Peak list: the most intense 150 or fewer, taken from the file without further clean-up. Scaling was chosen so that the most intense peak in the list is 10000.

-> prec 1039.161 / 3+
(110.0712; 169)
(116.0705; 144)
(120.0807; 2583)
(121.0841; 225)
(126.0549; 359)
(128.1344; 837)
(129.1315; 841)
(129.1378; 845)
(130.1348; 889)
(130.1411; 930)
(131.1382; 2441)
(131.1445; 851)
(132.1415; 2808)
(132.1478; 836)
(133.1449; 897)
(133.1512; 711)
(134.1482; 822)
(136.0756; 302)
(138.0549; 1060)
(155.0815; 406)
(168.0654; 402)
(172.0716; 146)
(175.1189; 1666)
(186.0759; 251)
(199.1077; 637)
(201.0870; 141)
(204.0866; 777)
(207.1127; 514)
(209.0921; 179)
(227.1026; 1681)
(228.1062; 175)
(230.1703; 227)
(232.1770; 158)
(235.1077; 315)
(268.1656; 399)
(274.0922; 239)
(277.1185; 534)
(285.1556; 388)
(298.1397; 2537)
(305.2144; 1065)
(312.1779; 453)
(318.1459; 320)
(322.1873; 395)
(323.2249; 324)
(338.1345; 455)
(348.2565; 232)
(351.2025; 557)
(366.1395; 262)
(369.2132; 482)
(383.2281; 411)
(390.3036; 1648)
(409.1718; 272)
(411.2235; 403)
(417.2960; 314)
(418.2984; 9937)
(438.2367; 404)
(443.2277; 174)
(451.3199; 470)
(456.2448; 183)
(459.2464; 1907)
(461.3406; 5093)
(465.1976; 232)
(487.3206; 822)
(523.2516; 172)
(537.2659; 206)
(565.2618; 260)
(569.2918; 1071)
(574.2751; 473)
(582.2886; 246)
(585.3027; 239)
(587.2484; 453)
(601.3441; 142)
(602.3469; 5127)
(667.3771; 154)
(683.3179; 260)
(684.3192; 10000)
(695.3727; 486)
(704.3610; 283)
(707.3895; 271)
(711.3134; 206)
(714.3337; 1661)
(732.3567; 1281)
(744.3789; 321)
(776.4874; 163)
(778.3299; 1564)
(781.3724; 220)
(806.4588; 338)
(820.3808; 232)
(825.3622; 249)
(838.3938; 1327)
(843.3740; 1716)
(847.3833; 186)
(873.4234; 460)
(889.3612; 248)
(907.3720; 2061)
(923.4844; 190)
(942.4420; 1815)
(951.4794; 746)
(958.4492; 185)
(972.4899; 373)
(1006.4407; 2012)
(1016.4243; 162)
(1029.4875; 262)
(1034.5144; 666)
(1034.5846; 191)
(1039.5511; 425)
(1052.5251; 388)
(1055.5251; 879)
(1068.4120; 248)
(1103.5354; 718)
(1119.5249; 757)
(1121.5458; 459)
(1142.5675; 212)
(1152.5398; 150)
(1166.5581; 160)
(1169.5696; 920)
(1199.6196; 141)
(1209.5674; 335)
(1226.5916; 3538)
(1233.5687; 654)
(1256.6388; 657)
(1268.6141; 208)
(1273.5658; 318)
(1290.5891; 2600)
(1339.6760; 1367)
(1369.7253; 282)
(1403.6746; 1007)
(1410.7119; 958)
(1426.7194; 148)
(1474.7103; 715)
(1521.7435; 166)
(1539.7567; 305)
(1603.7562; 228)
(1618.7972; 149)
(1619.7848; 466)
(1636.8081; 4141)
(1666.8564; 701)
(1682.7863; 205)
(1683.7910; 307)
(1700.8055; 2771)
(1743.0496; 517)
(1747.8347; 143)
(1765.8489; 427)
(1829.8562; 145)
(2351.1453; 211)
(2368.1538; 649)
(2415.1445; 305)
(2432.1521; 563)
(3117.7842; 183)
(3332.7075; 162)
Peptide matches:
1. (+304.21)-IC(+47.98)DPGLTSFEPEALGNLVEGM(+15.99)DFHR (0.90)
Molecular formula: C128[13C]7H208N32[15N]2O46S2
Source protein: Calcium/calmodulin-dependent protein kinase type II subunit beta (Camk2b, P08413)
Position in protein: 436-460
Protein's organism: Rattus norvegicus
Order not fixed by the main ion series: S8-F9, G20-M21
What each peak is: [(110.0712, "imm H"), (120.0807, "imm F"), (121.0841, "imm F isotope"), (128.1344, "reporter ion"), (129.1315, "reporter ion"), (129.1378, "reporter ion"), (130.1348, "reporter ion"), (130.1411, "reporter ion"), (131.1382, "reporter ion"), (131.1445, "reporter ion"), (132.1415, "reporter ion"), (132.1478, "reporter ion"), (133.1449, "reporter ion"), (133.1512, "reporter ion"), (134.1482, "reporter ion"), (155.0815, "internal-PG"), (172.0716, "internal-GN"), (175.1189, "y1"), (199.1077, "internal-EP-CO"), (201.0870, "internal-EA"), (207.1127, "internal-SF-CO"), (209.0921, "internal-EP-H2O"), (227.1026, "internal-EP"), (228.1062, "internal-EP isotope"), (235.1077, "internal-SF"), (268.1656, "internal-PGL"), (277.1185, "internal-FE"), (285.1556, "internal-LGN"), (298.1397, "internal-PEA"), (305.2144, "whole tag"), (312.1779, "y2"), (369.2132, "internal-PGLT"), (390.3036, "a1"), (411.2235, "internal-PEAL"), (418.2984, "b1"), (456.2448, "internal-NLVE"), (459.2464, "y3"), (465.1976, "internal-TSFE"), (569.2918, "b2"), (574.2751, "y4"), (582.2886, "internal-PEALGN"), (684.3192, "b3"), (714.3337, "y6-CH4SO"), (778.3299, "y6"), (781.3724, "b4"), (820.3808, "b5-H2O"), (838.3938, "b5"), (843.3740, "y7-CH4SO"), (889.3612, "y7-H2O"), (907.3720, "y7"), (923.4844, "a6"), (942.4420, "y8-CH4SO"), (951.4794, "b6"), (1006.4407, "y8"), (1034.5144, "b7-H2O"), (1052.5251, "b7"), (1055.5251, "y9-CH4SO"), (1119.5249, "y9"), (1121.5458, "b8-H2O"), (1169.5696, "y10-CH4SO"), (1226.5916, "y11-CH4SO"), (1233.5687, "y10"), (1268.6141, "b9-H2O"), (1273.5658, "y11-NH3"), (1290.5891, "y11"), (1339.6760, "y12-CH4SO"), (1403.6746, "y12"), (1410.7119, "y13-CH4SO"), (1474.7103, "y13"), (1539.7567, "y14-CH4SO"), (1603.7562, "y14"), (1636.8081, "y15-CH4SO"), (1682.7863, "y15-H2O"), (1683.7910, "y15-NH3"), (1700.8055, "y15"), (1765.8489, "y16-CH4SO"), (1829.8562, "y16"), (2368.1538, "y22-CH4SO"), (2415.1445, "y22-NH3"), (2432.1521, "y22")]

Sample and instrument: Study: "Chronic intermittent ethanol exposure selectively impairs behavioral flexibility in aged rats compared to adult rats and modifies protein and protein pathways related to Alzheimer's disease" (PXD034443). The sample under study is from Rattus norvegicus. Conditions of this sample: material: hippocampus; time: aged (70 weeks old at start); tmt mix: ethanol gavage and water gavage rats; fraction: 20. Digestion protease: trypsin. The experiment used Q Exactive HF as its mass spectrometer.